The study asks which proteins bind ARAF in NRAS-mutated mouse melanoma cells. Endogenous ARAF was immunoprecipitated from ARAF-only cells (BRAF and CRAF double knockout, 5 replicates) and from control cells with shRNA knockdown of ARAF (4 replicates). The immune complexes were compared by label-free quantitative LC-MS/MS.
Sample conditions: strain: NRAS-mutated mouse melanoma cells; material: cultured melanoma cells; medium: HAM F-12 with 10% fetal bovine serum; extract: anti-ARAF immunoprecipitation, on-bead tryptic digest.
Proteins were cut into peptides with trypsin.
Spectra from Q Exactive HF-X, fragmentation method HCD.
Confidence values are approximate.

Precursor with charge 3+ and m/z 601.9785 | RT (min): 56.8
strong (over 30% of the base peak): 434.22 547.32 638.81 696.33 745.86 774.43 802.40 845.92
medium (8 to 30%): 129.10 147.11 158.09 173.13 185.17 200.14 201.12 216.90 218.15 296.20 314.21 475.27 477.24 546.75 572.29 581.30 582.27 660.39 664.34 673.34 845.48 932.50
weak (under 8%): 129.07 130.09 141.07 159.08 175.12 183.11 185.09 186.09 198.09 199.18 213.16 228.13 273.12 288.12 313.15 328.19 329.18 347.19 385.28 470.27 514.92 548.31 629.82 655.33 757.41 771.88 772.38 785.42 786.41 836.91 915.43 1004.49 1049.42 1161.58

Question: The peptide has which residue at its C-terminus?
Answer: Arginine, written R.

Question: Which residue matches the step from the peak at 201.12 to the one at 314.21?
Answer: The gap amounts to 113.09; the matching residue is leucine or isoleucine (L/I) at residue mass 113.08.

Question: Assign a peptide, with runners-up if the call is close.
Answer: ISLVDLAGSERADSSGAR (confident, 99%)

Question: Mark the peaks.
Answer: 129.07: int. AG, 158.09: y1-NH3, 173.13: a2, 175.12: y1, 183.11: b2-H2O, 185.17: int. LV-CO, 201.12: b2, 213.16: int. LV, 296.20: b3-H2O, 314.21: b3, 328.19: int. LVD, 329.18: int. LAGS, 477.24: y5, 546.75: y11(2+), 582.27: y12(2+), 638.81: y13(2+), 696.33: y14(2+), 745.86: y15(2+), 802.40: y16(2+), 836.91: y17-H2O(2+), 845.92: y17(2+)

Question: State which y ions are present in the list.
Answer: y1, y5, y11, y12, y13, y14, y15, y16 and y17.

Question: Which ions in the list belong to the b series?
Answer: b2 and b3.

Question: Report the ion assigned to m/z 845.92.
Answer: m/z 845.92 is identified as y17(2+), representing the last 17 residues (SLVDLAGSERADSSGAR), charge 2+.

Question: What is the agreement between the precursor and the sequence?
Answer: By calculation the m/z is 601.9780, which means an error of +0.8 ppm.